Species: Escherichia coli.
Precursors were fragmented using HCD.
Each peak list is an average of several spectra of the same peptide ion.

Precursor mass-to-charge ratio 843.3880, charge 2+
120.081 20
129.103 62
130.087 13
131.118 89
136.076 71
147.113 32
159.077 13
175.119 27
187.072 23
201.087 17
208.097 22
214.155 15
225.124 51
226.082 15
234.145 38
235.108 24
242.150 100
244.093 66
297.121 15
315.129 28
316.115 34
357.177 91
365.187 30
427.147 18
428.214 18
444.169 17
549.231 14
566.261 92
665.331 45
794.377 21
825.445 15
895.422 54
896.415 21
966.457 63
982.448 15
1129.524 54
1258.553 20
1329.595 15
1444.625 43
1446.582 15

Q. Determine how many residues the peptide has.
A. Length: 15 residues.

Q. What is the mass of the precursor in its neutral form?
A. 1684.761 Da, obtained as 2 × (m/z − 1.00728).

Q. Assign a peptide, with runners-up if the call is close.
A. IQDAD(me)YATEVSNMSK, high, 99%

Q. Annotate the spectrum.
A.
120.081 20 ?
129.103 62 y1-H2O
130.087 13 y1-NH3
131.118 89 ?
136.076 71 imm Y
147.113 32 y1
159.077 13 int(DA-CO)
175.119 27 ?
187.072 23 int(DA)
201.087 17 int(AD(me))
208.097 22 ?
214.155 15 a2
225.124 51 b2-NH3
226.082 15 ?
234.145 38 y2
235.108 24 int(YA)
242.150 100 b2
244.093 66 int(QD)
297.121 15 ?
315.129 28 int(QDA)
316.115 34 int(DAD(me))
357.177 91 b3
365.187 30 y3
427.147 18 ?
428.214 18 b4
444.169 17 int(QDAD(me))
549.231 14 y5-NH3
566.261 92 y5
665.331 45 y6
794.377 21 y7
825.445 15 ?
895.422 54 y8
896.415 21 y8 isotope
966.457 63 y9
982.448 15 ?
1129.524 54 y10
1258.553 20 y11
1329.595 15 y12
1444.625 43 y13
1446.582 15 ?